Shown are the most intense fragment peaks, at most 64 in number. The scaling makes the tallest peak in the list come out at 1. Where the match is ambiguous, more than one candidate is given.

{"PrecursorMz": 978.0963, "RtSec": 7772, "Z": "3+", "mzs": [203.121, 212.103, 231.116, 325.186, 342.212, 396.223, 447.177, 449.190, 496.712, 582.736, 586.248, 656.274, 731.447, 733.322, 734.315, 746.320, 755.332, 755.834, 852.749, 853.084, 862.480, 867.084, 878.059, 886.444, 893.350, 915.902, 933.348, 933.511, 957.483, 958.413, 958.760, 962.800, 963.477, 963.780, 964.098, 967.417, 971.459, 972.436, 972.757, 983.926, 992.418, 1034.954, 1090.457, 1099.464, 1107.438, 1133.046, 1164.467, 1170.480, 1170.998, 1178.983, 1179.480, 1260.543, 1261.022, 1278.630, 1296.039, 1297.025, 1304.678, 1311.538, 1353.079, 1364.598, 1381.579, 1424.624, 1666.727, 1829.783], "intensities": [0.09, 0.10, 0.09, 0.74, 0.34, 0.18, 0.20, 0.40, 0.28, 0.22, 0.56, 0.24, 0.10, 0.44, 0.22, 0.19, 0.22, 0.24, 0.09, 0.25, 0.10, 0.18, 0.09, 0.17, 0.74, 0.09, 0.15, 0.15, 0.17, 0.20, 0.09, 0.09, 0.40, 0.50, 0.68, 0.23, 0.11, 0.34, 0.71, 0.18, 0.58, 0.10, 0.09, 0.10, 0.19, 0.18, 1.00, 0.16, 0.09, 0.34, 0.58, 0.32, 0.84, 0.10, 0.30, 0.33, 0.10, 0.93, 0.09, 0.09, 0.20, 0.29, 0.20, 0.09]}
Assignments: 449.190 = y3, 586.248 = y4, 733.322 = y5, 893.350 = y6, 447.177 = y6^2, 992.418 = y7, 496.712 = y7^2, 1107.438 = y8, 1164.467 = y9, 582.736 = y9^2, 1311.538 = y10, 656.274 = y10^2, 1424.624 = y11, 1666.727 = y13, 1829.783 = y14, 983.926 = y15^2, 1178.983 = y18^2, 1296.039 = y20^2, 342.212 = b3, 1090.457 = y17-17^2, 1170.480 = y18-17^2, 212.103 = b2-17, 325.186 = b3-17, 396.223 = b4-17, 746.320 = b12-17^2, 972.436 = parent-17^3, 1179.480 = y18^2 M+1
ID: [Carbamyl]-KGLAYC[Carbamidomethyl]ETHYNQLFGDVC[Carbamidomethyl]FHC[Carbamidomethyl]NR
Certainty: 0.99
Taxon: Homo sapiens

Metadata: Organism: Homo sapiens. Sample conditions: strain: LoVo. Proteolysis: trypsin. MS/MS fragmentation: HCD.